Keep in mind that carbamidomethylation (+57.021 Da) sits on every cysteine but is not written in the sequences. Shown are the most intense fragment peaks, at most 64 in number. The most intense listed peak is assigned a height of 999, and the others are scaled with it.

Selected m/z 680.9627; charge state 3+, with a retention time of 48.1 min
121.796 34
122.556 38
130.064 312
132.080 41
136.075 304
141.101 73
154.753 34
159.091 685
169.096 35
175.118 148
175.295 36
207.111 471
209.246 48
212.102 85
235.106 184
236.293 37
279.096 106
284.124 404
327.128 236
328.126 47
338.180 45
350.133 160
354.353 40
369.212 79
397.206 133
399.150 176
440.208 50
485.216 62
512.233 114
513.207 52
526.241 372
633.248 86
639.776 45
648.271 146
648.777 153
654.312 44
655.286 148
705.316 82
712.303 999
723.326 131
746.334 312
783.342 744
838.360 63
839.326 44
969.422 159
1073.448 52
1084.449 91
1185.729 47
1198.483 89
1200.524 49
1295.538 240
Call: AYDPADLPNDWAGEGMYR
Confidence: high, 99%
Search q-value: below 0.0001
Organism: Caenorhabditis elegans
Measured neutral mass: 2039.866 Da
Residues the ladder does not order: A1-Y2, P4-D6, G15-M16
Assigned peaks: y1 +R (175.118) | y2 +Y (338.180) | y4 +GM (526.241) | y5 +E (655.286) | y6 +G (712.303) | y7 +A (783.342) | y8 +W (969.422) | y8^2+ (485.216) | y9 +D (1084.449) | y10 +N (1198.483) | y11 +P (1295.538) | y11^2+ (648.271) | b2 +AY (235.106) | b3 +D (350.133) | b6 +PAD (633.248) | b7 +L (746.334) | a2 (207.111) | internal PA-28 (141.101) | internal PA (169.096) | internal PN (212.102) | internal YD (279.096) | internal DPA (284.124) | internal PND (327.128) | internal PADL (397.206) | internal DPAD (399.150) | internal PNDW (513.207) | Y immonium (136.075) | W immonium (159.091) | y11^2+ isotope (648.777)

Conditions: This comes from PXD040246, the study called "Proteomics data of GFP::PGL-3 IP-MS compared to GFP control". The sample comes from Caenorhabditis elegans. Sample conditions: material: embryos; treatment: heat stress (26 °C); extract: GFP-Trap immunoprecipitation. Protease used: trypsin. Acquisition details: instrument Orbitrap Exploris 480, fragmentation HCD.